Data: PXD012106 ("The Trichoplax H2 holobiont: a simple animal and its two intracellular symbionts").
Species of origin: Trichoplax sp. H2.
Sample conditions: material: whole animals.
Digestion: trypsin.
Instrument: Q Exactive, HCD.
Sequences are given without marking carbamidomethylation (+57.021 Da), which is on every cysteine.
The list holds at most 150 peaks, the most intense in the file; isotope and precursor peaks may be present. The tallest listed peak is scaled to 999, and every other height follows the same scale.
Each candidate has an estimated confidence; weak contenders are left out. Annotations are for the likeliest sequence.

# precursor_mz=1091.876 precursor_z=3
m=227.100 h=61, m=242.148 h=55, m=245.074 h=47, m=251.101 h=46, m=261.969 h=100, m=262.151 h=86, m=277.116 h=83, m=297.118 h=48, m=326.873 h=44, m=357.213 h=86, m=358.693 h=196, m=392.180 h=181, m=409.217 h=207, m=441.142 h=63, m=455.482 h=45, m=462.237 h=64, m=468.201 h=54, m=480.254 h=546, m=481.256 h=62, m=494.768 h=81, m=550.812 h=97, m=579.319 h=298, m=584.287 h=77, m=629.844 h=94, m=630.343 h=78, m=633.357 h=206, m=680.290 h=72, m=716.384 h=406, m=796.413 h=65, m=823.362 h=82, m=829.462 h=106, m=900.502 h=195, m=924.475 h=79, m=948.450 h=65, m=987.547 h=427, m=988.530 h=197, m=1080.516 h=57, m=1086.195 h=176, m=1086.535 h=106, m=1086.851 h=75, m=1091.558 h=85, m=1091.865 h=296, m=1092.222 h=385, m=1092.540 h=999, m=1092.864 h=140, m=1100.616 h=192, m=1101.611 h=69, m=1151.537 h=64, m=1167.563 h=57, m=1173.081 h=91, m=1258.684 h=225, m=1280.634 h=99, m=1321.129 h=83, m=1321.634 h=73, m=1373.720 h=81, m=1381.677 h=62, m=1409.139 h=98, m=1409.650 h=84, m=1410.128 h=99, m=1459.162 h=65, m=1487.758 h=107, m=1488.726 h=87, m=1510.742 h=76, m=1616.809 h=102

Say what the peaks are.
262.15 -> y2 +SR, 409.22 -> y3 +F, 480.25 -> y4 +A, 579.32 -> y5 +V, 716.38 -> y6 +H, 358.69 -> y6++, 829.46 -> y7 +L, 900.50 -> y8 +A, 987.55 -> y9 +S, 1100.62 -> y10 +L, 550.81 -> y10++, 1258.68 -> y12 +GT, 629.84 -> y12++, 1373.72 -> y13 +D, 1487.76 -> y14 +N, 1616.81 -> y15 +E, 1321.13 -> y23++, 357.21 -> b3 +KID, 633.36 -> b5 +YL, 796.41 -> b6 +Y, 924.48 -> b7 +Q, 1167.56 -> b9 +NE, 584.29 -> b9++, 1280.63 -> b10 +L, 1381.68 -> b11 +T, 1510.74 -> b12 +E, 462.24 -> y4-H2O, 1086.20 -> p-NH3+++, 1091.87 -> p+++, 277.12 -> EF internal, 392.18 -> IDY internal, 481.26 -> y4 M+1, 630.34 -> y12++ M+1, 1086.54 -> p-NH3+++ M+1, 1101.61 -> y10 M+1, 1321.63 -> y23++ M+1

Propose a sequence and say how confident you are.
#1 KIDYLYQNELTEFENDGTLSALHVAFSR | near certain, 99%

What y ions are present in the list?
y2, y3, y4, y5, y6, y7, y8, y9, y10, y12, y13, y14, y15 and y23.